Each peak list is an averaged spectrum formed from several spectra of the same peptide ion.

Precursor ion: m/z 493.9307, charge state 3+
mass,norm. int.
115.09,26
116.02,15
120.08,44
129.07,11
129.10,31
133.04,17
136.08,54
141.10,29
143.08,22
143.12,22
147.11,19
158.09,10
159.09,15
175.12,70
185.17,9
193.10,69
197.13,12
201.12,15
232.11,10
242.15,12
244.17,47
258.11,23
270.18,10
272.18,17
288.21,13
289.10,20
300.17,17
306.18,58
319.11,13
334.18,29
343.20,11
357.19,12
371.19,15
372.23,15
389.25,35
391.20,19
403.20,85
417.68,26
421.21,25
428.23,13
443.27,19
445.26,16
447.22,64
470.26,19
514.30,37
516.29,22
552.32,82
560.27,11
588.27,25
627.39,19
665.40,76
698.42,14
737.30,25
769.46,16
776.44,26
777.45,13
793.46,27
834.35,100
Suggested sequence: LWGAC[+57.0215]VQLYTLR 99%
Mods: carbamidomethylation on C5; Chemical formula: C68H106N18O17S; Matched intensity: 35%; Protein match: 4-alpha-glucanotransferase (malQ, P15977); Position in protein: 143-154; Organism: Escherichia coli; Order not shown by the fragments: L1-W2
Annotated peaks: 175.12 (y(1)), 288.21 (y(2)), 389.25 (y(3)), 552.32 (y(4)), 665.40 (y(5)), 793.46 (y(6)), 300.17 (b(2)), 357.19 (b(3)), 428.23 (b(4)), 588.27 (b(5)), 158.09 (y(1)-17), 372.23 (y(3)-17), 776.44 (y(6)-17), 272.18 (a(2)), 560.27 (a(5)), 289.10 (internal GAC[+57.0215]), 133.04 (C(cam) immonium), 136.08 (Y immonium), 159.09 (W immonium), 777.45 (y(6)-17 M+1)

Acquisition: Sample source (organism): Escherichia coli. Precursors were fragmented using HCD.